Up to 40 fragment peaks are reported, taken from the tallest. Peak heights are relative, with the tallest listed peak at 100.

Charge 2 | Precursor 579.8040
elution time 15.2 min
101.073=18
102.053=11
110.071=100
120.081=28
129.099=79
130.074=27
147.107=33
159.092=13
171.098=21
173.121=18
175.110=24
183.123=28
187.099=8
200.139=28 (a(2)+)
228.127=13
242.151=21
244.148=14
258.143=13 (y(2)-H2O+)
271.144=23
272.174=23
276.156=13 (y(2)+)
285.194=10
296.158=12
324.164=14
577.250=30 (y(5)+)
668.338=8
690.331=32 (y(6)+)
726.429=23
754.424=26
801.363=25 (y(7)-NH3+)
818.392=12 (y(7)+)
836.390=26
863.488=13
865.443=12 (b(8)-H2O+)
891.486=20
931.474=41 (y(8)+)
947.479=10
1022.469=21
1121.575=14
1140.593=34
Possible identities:
#1 QVLQLGEDEK (confidence 0.99)
PTMs: none | Calculated mass: 1157.5928 Da | Precursor mass error: +0.5 ppm | Bond coverage: 5 of 9 | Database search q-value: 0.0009 | Measured neutral mass: 1157.593 Da | Order taken from the database: Q1-V2, G6-D8, E9-K10

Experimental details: The protein sample was treated with trypsin for digestion.